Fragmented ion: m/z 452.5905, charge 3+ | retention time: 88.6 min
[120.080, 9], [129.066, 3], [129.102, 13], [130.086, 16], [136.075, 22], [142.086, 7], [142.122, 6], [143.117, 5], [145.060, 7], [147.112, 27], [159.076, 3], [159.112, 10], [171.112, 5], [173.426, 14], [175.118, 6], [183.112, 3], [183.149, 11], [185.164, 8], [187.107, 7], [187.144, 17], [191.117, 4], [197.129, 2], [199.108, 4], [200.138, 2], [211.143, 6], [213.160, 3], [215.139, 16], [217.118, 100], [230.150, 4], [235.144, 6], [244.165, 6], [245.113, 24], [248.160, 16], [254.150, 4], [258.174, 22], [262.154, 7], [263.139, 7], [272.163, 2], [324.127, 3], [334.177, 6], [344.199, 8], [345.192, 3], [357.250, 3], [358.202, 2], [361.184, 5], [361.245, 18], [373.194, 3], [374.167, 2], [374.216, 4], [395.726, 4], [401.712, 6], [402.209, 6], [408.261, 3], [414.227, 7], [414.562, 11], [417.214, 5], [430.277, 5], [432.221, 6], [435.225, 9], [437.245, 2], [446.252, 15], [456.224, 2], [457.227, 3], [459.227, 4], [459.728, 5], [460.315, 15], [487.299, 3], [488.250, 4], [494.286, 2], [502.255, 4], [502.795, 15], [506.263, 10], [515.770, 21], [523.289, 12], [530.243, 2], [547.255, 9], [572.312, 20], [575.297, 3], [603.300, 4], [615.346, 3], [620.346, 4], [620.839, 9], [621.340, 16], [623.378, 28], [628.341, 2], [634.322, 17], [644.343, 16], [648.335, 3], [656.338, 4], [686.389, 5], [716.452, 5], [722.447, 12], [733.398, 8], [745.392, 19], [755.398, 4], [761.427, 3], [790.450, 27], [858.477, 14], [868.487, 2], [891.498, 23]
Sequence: K[Carboxymethyl]FTAQVYVLTK (75%)
Fragment matches: y1 at 147.112 | y2 at 248.160 | y3 at 361.245 | y4 at 460.315 | y5 at 623.378 | y6 at 722.447 | b2 at 334.177 | b3 at 435.225 | b4 at 506.263 | b5 at 634.322 | y1-H2O at 129.102 | y1-NH3 at 130.086 | y2-H2O at 230.150 | y9-H2O++ at 502.795 | b2-NH3++ at 159.076 | b3-H2O at 417.214 | b4-H2O at 488.250 | a1 at 159.112 | Imm-F at 120.080 | Imm-Y at 136.075

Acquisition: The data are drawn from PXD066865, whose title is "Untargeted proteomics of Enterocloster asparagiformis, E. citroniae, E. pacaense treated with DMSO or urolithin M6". Experimental condition: material: cell lysate; treatment: vehicle (DMSO); time: 4 h. The enzyme used for digestion was trypsin. These spectra were measured on Orbitrap Fusion.